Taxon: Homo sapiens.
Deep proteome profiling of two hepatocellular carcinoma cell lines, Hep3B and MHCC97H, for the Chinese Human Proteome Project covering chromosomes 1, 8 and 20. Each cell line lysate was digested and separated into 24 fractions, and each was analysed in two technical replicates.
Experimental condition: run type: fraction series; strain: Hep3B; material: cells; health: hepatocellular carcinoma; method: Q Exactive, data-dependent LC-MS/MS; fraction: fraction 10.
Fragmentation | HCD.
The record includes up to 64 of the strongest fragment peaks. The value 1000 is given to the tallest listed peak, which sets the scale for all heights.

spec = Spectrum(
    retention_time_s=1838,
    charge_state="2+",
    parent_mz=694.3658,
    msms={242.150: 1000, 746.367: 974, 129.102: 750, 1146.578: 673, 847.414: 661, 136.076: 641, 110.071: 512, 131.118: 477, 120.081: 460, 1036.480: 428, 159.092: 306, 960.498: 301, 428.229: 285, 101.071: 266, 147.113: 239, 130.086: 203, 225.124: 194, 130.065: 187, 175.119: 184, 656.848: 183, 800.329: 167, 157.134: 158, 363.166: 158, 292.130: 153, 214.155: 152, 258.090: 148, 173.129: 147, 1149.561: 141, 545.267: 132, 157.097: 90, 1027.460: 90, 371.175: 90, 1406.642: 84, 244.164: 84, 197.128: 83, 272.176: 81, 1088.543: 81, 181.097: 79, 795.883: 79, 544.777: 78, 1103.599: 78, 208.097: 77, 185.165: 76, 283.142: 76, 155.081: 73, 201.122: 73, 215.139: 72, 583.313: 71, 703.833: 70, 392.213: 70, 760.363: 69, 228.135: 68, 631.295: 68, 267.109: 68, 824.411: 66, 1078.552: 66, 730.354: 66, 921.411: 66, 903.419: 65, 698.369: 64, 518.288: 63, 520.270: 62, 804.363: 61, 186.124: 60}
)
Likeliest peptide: LQWLTPEQTSGK
Est. probability: 99%
Monoisotopic mass: 1386.7143 Da
Intensity explained: 49%
Source protein: Leukotriene A-4 hydrolase (LTA4H, P09960)
Fragment matches: 101.07: immonium Q, 129.10: y1-H2O, 130.09: y1-NH3, 147.11: y1, 159.09: immonium W, 186.12: y2-H2O, 197.13: int. LT-H2O, 214.16: a2, 215.14: int. LT, 225.12: b2-NH3, 242.15: b2, 392.21: y4, 428.23: b3, 520.27: y5, 746.37: y7, 847.41: y8, 960.50: y9, 1146.58: y10